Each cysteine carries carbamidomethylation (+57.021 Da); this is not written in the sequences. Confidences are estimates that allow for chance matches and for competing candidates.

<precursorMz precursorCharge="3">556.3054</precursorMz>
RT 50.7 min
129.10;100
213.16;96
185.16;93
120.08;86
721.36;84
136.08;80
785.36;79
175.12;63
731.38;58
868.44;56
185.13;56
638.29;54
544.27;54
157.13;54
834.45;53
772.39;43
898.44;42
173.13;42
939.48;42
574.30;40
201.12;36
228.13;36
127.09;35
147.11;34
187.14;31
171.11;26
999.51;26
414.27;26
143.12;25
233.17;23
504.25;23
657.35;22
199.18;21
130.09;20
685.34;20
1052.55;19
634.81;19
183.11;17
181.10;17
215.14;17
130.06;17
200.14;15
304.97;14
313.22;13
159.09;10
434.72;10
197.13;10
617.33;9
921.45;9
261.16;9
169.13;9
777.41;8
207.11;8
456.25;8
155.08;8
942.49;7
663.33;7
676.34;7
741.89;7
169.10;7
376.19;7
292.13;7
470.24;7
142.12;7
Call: IALTSELAHNIQSNR
Confidence: fairly confident
Modified residues: none; Molecular formula: C70H119N23O24; Explained intensity: 23%; Backbone bonds with an ion: 12 of 14; Observed mass: 1665.894 Da; Stretches of unproven order: S5-E6, S13-N14
Ion assignments: 157.13 = a2, 175.12 = y1, 185.13 = b2, 376.19 = y3, 434.72 = y7 2+, 470.24 = y8 2+, 504.25 = y4, 617.33 = y5, 634.81 = y11 2+, 676.34 = y12-H2O 2+, 685.34 = y12 2+, 731.38 = y6, 741.89 = y13 2+, 777.41 = y14 2+, 868.44 = y7, 939.48 = y8, 1052.55 = y9

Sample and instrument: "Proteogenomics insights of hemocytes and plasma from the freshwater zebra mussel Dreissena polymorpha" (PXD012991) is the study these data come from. Species: Dreissena polymorpha. The sample was digested using trypsin. The mass spectrometer was Q Exactive.